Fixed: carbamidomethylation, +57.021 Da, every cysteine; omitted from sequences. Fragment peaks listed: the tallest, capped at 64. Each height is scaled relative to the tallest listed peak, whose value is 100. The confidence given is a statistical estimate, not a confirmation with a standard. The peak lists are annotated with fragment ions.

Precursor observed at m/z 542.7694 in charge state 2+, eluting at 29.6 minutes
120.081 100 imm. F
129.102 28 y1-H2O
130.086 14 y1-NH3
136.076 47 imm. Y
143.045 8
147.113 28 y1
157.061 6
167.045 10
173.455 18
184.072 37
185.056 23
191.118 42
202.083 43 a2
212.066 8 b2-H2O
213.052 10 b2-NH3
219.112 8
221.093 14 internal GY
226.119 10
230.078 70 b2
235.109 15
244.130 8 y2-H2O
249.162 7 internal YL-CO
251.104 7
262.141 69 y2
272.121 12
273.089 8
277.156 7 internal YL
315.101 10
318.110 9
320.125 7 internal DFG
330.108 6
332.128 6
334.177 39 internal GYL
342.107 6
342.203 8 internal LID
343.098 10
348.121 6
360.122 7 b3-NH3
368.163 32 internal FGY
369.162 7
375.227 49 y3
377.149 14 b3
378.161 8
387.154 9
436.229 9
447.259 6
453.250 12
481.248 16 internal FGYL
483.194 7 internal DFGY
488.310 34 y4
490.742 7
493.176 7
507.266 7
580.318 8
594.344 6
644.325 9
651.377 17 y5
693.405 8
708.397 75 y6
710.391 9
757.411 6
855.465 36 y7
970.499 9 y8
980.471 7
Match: NDFGYLIDK (50%) / NDFGYIIDK (50%)
Mass alone cannot separate the I and L versions.
Likely also present: AFDGVDYVIHAAAM[Oxidation]K, charge 3, m/z 541.93; its peaks: b2 219.112, y5 507.266, y6 644.325, y7 757.411, b9 980.471

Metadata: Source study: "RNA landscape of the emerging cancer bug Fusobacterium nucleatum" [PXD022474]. Biological source: Fusobacterium nucleatum subsp. nucleatum ATCC 23726. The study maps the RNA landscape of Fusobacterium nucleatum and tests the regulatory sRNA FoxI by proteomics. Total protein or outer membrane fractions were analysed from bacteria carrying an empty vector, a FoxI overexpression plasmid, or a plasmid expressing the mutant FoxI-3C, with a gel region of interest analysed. Recorded for this sample: strain: ATCC 23726. Proteolysis was carried out with trypsin. Which instrument and fragmentation? Orbitrap Fusion and HCD.